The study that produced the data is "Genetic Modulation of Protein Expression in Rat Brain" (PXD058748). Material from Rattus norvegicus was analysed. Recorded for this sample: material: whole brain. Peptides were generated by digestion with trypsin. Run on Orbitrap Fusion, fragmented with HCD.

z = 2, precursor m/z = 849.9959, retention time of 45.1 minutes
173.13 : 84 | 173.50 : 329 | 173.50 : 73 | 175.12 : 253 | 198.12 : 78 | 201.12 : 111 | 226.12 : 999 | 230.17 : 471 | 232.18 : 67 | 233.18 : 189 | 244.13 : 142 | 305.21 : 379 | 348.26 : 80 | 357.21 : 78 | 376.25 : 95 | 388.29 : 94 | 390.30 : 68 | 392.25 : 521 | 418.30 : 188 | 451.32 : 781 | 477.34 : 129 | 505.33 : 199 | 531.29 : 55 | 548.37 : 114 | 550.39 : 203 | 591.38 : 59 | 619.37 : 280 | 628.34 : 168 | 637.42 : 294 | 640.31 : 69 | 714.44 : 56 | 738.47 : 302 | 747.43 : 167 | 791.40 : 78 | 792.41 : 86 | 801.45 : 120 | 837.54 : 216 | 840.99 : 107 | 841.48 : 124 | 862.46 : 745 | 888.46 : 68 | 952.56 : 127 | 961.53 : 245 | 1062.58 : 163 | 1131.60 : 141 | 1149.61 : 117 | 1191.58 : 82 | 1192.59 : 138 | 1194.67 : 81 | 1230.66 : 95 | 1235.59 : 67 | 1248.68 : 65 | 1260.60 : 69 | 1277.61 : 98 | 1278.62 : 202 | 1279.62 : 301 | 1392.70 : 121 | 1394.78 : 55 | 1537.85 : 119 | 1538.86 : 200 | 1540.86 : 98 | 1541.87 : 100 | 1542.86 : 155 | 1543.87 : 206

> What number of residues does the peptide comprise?
A total of 10 residues.

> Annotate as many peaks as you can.
y1 451.32 | b5 862.46 | b1 392.25 | tag ion 305.21 | y4 738.47 | y3 637.42 | b3 619.37 | b6 961.53 | y5 837.54 | y2 550.39 | b2 505.33 | b4 747.43 | b7 1062.58 | b8-H2O 1131.60 | a2 477.34 | y6 952.56 | precursor-NH3 2+ 841.48 | b8 1149.61 | internal VT 201.12 | precursor-H2O 2+ 840.99 | b9-H2O 1230.66 | internal VT-CO 173.13 | y8 1194.67 | b9 1248.68 | a3 591.38

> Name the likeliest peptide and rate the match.
(+304.21)-SLNQDVTSVK(+304.21) (firm, 99%)

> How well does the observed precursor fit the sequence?
Calculated m/z: 849.9977; error: -2.1 ppm.

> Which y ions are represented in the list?
y1, y2, y3, y4, y5, y6 and y8.

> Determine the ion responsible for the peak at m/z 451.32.
That's y1 at m/z 451.32, in other words the last residue (K), charge 1+.